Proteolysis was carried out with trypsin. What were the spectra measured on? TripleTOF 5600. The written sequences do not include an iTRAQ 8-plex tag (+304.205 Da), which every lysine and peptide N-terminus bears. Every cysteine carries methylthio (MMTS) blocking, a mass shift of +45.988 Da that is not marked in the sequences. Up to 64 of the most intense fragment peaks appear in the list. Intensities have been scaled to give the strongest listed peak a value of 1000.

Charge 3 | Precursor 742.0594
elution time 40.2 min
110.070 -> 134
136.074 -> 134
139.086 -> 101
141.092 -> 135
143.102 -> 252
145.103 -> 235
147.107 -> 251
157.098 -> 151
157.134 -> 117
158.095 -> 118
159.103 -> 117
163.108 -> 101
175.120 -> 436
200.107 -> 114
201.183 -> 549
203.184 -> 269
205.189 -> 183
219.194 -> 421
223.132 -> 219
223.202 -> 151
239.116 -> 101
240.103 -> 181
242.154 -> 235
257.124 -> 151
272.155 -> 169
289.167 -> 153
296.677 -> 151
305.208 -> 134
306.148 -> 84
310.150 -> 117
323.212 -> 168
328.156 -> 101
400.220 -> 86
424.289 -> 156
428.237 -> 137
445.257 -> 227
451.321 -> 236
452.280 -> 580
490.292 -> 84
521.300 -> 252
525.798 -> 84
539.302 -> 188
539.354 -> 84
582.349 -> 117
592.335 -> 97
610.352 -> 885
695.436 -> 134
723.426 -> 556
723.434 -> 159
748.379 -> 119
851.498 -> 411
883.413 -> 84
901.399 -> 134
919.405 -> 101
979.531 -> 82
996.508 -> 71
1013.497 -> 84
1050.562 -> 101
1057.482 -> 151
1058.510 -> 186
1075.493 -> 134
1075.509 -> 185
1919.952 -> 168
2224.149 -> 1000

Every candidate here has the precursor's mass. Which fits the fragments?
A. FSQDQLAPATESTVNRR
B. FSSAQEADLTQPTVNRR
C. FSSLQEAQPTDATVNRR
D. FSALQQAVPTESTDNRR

Candidate D: FSALQQAVPTESTDNRR. b and y ions that find a matching peak: 5 for A, 5 for B, 5 for C and 10 for D.

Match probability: 99%
Ions assigned: 158.095 y_1-NH3, 175.120 y_1, 223.132 y_3^2+, 400.220 int. SALQ, 424.289 a_1, 428.237 y_3-NH3, 445.257 y_3, 452.280 b_1, 521.300 b_2-H2O, 539.302 b_2, 582.349 a_3, 592.335 b_3-H2O, 610.352 b_3, 695.436 a_4, 723.434 b_4, 748.379 y_6, 851.498 b_5, 1057.482 y_9-H2O, 1075.509 y_9, 2224.149 precursor